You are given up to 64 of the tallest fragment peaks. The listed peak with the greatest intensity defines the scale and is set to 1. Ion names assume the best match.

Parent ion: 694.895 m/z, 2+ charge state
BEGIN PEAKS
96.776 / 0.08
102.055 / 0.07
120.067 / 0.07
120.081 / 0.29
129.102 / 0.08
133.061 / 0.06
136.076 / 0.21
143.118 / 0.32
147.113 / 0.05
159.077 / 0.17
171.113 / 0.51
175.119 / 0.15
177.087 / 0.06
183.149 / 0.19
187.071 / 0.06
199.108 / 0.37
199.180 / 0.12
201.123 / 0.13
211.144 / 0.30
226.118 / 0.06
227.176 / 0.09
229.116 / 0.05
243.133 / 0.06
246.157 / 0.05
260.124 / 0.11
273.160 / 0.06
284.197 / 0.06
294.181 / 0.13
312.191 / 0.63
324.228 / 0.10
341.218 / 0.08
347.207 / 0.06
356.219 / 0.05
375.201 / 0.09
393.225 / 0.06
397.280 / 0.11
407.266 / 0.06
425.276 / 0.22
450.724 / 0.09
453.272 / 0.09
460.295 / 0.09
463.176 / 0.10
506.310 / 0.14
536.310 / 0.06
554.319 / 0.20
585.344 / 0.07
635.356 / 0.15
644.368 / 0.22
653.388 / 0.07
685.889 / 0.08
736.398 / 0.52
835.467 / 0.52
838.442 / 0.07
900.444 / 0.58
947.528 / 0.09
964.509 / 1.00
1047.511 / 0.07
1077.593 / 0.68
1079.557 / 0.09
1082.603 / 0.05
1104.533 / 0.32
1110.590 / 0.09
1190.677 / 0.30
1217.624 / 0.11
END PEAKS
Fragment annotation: 102.055 imm. E, 120.081 imm. F, 171.113 a2, 175.119 y1, 183.149 PL-CO internal, 199.108 b2, 199.180 LL-CO internal, 201.123 VT internal, 211.144 PL internal, 227.176 LL internal, 229.116 EV internal, 243.133 LE internal, 246.157 y2, 284.197 a3, 294.181 b3-H2O, 312.191 b3, 324.228 PLL internal, 356.219 LLE internal, 393.225 y3, 397.280 a4, 407.266 b4-H2O, 425.276 b4, 453.272 PLLE internal, 506.310 y4, 536.310 b5-H2O, 554.319 b5, 635.356 y5, 644.368 y11^2, 653.388 b6, 685.889 precursor-H2O^2, 736.398 y6, 835.467 y7, 964.509 y8, 1077.593 y9, 1190.677 y10
Possible peptides:
#1 TPLLEVTELFAR - 99%
Molecular formula: C64H105N15O19; Theoretical neutral mass: 1387.7711 Da; Bond coverage: 11 of 11; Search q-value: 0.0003; Neutral mass: 1387.775 Da; Order not fixed by the main ion series: none

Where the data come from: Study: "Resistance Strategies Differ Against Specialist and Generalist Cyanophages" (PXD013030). The proteins were cleaved with trypsin. The fragmentation method was HCD, and the measurements were made on Q Exactive.